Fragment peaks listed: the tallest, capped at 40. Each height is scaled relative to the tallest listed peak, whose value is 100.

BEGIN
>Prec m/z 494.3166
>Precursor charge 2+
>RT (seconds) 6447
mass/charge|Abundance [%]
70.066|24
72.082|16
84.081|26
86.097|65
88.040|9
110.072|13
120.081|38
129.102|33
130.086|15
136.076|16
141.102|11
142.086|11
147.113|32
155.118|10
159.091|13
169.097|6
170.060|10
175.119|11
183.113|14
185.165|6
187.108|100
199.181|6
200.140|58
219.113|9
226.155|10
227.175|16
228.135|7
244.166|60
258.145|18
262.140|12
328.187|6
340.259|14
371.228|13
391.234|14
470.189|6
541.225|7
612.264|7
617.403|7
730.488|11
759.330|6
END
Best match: AK[Carboxymethyl]LILFPK
Confidence in the match: leaning, 70%
Runners-up: none of these (doubtful, 30%)
Neutral mass: 986.619 Da
Peak assignments: y1 +K at 147.113; y2 +P at 244.166; y3 +F at 391.234; y5 +IL at 617.403; y6 +L at 730.488; b2 +AK[Carboxymethyl] at 258.145; b3 +L at 371.228; y1-H2O at 129.102; y1-NH3 at 130.086; y2-H2O at 226.155; internal-LIL at 340.259; imm. P at 70.066; imm. K-NH3 at 84.081; imm. L/I at 86.097; imm. F at 120.081

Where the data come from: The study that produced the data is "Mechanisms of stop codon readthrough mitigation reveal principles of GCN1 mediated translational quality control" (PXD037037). The study covers Caenorhabditis elegans and Homo sapiens. The study examines how metazoan cells clear proteins made by stop codon readthrough into the 3′UTR, involving the BAG6 chaperone complex and the ribosome collision sensor GCN1. Proteomics covers affinity pull-downs (GFP-Trap interactome and mRNA pull-down of a YFP reporter) from C. elegans and samples from human HEK293 cells. The digestion used trypsin. The spectra come from Q Exactive HF, and fragmentation was by HCD.